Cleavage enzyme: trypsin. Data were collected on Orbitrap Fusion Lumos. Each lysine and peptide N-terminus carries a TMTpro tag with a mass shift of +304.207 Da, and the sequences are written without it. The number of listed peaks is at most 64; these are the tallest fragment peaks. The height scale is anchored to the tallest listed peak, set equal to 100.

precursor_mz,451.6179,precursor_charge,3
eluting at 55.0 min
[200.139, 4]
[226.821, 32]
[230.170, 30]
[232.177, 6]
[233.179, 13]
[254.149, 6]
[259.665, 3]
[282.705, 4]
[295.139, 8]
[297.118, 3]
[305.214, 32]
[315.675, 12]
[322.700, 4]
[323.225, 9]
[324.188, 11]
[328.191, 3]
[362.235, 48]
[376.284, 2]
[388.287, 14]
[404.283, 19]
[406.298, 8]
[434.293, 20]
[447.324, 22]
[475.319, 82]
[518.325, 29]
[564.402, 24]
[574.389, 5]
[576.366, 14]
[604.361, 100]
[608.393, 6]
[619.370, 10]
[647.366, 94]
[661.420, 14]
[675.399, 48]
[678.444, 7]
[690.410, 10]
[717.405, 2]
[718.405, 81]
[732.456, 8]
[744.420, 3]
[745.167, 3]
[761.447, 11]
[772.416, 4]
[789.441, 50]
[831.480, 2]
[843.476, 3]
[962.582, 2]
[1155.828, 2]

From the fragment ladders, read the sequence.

Precursor: m/z 451.6179; charge: 3+; neutral mass: 1351.832 Da.

From a start of one proton (1.007), the b ions read from the N-terminal end:
b1 362.235: +361.228 = G with the terminal +304.21
b2 475.319: +113.084 = L/I
b3 604.361: +129.042 = E
b4 675.399: +71.038 = A
b5 789.441: +114.042 = N
Remaining mass between the last b ion and MH+ - H2O: 545.39 = possibly K(+304.21) + L/I (order not shown)

Reading, N- to C-terminus: GLEAN[545.39 Da] (unresolved stretches are given as masses). L is written for L/I.

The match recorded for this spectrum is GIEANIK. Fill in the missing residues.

IK(+304.21) accounts for the 545.39 gap (calc. 545.386).
The whole peptide comes to 1351.832 Da, against 1351.832 measured.

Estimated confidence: 95%
Peak assignments:
604.36 → b3
475.32 → b2
789.44 → b5
675.40 → b4
362.24 → b1
305.21 → intact tag
564.40 → y2
447.32 → a2
434.29 → y1-17
576.37 → a3
661.42 → y3-17
761.45 → a5
732.46 → y4-17
678.44 → y3
282.71 → y2(2+)
772.42 → b5-17